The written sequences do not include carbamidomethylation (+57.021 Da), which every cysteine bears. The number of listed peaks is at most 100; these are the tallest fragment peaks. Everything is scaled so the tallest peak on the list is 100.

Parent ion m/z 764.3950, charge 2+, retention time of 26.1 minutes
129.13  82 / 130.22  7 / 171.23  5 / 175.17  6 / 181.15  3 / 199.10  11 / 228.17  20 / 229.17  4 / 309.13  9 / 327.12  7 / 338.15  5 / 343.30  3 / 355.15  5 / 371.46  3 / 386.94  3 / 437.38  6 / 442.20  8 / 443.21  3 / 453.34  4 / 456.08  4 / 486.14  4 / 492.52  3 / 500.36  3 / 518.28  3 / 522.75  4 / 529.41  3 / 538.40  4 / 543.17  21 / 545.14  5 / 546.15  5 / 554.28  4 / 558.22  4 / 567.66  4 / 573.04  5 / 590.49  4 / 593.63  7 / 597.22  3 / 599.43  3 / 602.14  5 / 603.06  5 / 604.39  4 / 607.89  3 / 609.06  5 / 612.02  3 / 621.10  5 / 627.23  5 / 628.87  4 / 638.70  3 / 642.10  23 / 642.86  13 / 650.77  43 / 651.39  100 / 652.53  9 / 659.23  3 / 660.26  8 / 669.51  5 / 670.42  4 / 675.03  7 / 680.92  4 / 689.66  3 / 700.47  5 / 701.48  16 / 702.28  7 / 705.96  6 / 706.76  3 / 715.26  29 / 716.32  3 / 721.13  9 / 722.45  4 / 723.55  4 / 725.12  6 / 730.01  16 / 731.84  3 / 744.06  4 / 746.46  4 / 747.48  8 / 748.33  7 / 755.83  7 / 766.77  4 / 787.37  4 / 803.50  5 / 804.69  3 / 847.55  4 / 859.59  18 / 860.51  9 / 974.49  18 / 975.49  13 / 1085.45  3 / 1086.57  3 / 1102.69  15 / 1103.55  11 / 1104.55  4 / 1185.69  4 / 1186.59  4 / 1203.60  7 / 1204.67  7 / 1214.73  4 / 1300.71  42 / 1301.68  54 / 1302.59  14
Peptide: VKPTQDGTYTVYR - almost certain
Mods: none
Calculated mass: 1526.7729 Da
Precursor mass error: +1.7 ppm
Explained intensity: 33%
Bond coverage: 11 of 12
Protein's organism: Methylorubrum extorquens
Observed mass: 1526.775 Da
Stretches of unproven order: G7-T8
Annotated peaks: y1 = 175.17; y2 = 338.15; y3 = 437.38; y4 = 538.40; y5 = 701.48; y7 = 859.59; y8 = 974.49; y9 = 1102.69; y10 = 1203.60; y11 = 1300.71; y11^2 = 650.77; y12^2 = 715.26; b2 = 228.17; b5 = 554.28; b6 = 669.51; y10-H2O = 1185.69; y10-NH3 = 1186.59; y11-H2O^2 = 642.10; y5 iso1 = 702.28; y7 iso1 = 860.51; y8 iso1 = 975.49; y9 iso1 = 1103.55; y10 iso1 = 1204.67

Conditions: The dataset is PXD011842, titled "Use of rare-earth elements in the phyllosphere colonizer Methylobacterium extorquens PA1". The sample derives from Methylorubrum extorquens PA1. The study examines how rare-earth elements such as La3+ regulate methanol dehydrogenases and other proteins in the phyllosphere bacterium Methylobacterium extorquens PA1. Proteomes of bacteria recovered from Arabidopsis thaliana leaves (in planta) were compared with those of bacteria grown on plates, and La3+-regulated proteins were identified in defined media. The sample: strain: PA1; material: bacterial cells. Enzyme used for proteolysis: trypsin. How were the spectra acquired? On Orbitrap Fusion, using HCD. Fragment tolerance: 0.5 m/z.